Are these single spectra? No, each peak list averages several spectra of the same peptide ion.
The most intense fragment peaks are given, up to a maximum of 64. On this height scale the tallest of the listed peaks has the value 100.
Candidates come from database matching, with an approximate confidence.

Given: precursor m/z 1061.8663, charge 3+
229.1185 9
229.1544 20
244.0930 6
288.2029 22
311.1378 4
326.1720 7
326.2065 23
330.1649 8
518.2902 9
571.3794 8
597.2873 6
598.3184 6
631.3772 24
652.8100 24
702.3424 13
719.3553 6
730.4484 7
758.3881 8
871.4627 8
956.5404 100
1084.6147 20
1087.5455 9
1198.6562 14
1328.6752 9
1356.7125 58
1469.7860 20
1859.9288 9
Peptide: LDTFEAEKN[Deamidated]QQVFYIGTNQPEVLTEIR
Conf.: 90%
Other possibilities: none
Calculated monoisotopic mass: 3182.5772 Da
Backbone bonds with an ion: 11 of 26
Source protein: Quinone-dependent D-lactate dehydrogenase (dld, P06149)
Stretches of unproven order: L1-D2, F4-Y14, G16-T17, P20-E21, T24-E25, I26-R27
Ions assigned:
- 229.1185: b2
- 244.0930: internal-N[Deamidated]Q
- 288.2029: y2
- 311.1378: internal-FY
- 326.1720: internal-PEV
- 330.1649: b3
- 518.2902: y4
- 631.3772: y5
- 730.4484: y6
- 956.5404: y8
- 1084.6147: y9
- 1198.6562: y10
- 1356.7125: y12
- 1469.7860: y13

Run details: Source species: Escherichia coli. The peptide ions were fragmented by HCD.